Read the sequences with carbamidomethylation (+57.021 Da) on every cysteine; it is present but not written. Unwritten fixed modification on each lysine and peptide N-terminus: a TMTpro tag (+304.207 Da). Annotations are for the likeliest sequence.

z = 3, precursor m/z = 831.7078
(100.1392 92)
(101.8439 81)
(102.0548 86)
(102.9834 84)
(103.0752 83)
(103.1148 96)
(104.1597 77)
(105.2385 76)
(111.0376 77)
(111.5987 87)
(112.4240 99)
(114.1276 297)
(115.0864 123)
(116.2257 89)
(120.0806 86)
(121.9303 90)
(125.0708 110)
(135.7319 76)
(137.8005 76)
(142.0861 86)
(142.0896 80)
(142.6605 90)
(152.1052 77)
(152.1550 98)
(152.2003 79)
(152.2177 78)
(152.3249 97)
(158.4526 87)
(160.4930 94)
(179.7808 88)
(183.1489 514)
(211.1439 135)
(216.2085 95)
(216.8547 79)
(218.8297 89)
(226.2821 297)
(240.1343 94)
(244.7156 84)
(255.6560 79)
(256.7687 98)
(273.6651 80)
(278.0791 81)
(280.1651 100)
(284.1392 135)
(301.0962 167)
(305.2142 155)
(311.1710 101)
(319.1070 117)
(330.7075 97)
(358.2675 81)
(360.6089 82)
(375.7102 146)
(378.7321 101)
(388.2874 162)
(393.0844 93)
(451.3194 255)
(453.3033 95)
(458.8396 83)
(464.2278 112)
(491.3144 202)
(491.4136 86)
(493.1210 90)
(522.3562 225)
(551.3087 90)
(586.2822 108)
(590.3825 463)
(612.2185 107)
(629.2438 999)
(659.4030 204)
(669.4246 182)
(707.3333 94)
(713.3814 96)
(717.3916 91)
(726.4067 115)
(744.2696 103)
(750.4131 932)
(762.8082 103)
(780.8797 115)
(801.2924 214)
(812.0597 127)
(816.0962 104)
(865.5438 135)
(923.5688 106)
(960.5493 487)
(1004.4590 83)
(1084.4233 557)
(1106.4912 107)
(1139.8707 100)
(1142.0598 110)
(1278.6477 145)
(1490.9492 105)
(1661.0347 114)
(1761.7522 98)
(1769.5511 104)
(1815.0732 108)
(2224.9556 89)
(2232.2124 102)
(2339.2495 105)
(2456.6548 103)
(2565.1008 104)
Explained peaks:
629.2438  y4
744.2696  y5 +D
801.2924  y6 +G
1084.4233  y8 +PW
491.3144  b2 +SV
590.3825  b3 +V
750.4131  b4 +C
960.5493  b6 +PI
1278.6477  b9 +CAS
612.2185  y4-NH3
301.0962  internal-CAS-H2O
319.1070  internal-CAS
305.2142  whole tag
Likeliest peptide: SVVCPICASMPWGDPNY[Phospho]R
Estimated probability: 99%
Other candidates: none in contention
Matched intensity: 32%
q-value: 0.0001
Protein: E3 ubiquitin-protein ligase RNF114 (RNF114, Q9Y508)
Position in protein: 170-187
Order taken from the database: S1-V2, P5-I6, C7-S9, P11-W12, P15-R18

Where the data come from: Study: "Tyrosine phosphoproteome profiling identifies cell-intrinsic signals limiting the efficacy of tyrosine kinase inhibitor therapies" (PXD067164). The sample was obtained from Homo sapiens. Recorded for this sample: material: cultured cancer cells; medium: RPMI-1640 with 10% FBS; extract: phosphotyrosine peptide immunoprecipitation then Fe-NTA enrichment. Proteins were subjected to digestion with trypsin. MS/MS on Orbitrap Exploris 480, fragmentation by HCD.